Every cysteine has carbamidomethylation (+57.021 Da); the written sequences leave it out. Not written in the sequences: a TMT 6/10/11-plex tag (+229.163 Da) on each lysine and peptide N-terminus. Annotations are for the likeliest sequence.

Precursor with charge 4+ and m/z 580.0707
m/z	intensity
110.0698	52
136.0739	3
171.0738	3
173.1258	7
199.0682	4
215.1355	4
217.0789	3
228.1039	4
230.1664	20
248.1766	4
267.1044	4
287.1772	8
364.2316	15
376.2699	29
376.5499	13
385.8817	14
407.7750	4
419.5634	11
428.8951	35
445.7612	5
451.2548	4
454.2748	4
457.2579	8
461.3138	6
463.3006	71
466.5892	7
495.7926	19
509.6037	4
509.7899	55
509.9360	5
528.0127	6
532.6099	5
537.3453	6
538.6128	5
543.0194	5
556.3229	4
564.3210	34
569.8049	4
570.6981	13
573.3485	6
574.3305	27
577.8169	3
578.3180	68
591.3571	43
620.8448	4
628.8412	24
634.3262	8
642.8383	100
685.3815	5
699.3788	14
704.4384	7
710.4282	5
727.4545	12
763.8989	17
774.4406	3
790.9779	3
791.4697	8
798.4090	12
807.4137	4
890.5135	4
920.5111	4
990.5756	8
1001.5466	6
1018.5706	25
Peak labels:
ion	m/z
y1 +K	376.2699
y2 +S	463.3006
y3 +Q	591.3571
y4 +L	704.4384
y5 +S	791.4697
y6 +E	920.5111
b4	727.4545
b4^2	364.2316
b5 +Y	890.5135
b5^2	445.7612
b6 +Q	1018.5706
b6^2	509.7899
b7^2 +H	578.3180
b7^3	385.8817
b8^2 +E	642.8383
b8^3	428.8951
b9^2 +I	699.3788
b9^3	466.5892
b10^2 +E	763.8989
b10^3	509.6037
b11^2 +S	807.4137
b11^3	538.6128
y3-18	573.3485
y3-17	574.3305
y3-18^2	287.1772
y5-17	774.4406
b4-17	710.4282
b6-17	1001.5466
b7-17^2	569.8049
b8-17^2	634.3262
b11-18^2	798.4090
a6	990.5756
internal-ES-18	199.0682
internal-ES	217.0789
internal-HE	267.1044
H immonium	110.0698
Y immonium	136.0739
whole tag	230.1664
b10^3+i	509.9360
Match: LRLDYQHEIESLQSK (confident, 99%)
Modified residues: only the fixed ones; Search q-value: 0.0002; Protein: CAP-Gly domain-containing linker protein 1 (Clip1, Q922J3); Observed mass: 2316.254 Da

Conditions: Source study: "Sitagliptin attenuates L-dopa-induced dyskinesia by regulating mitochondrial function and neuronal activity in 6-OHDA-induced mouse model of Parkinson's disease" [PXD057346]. Taxonomy: Mus musculus. Sample conditions: run type: fraction series; material: striatum; mixed conditions: vehicle + L-dopa and sitagliptin + L-dopa; fraction: fraction 05. Proteolysis was carried out with trypsin. Instrument: Orbitrap Exploris 240 (fragmentation by HCD).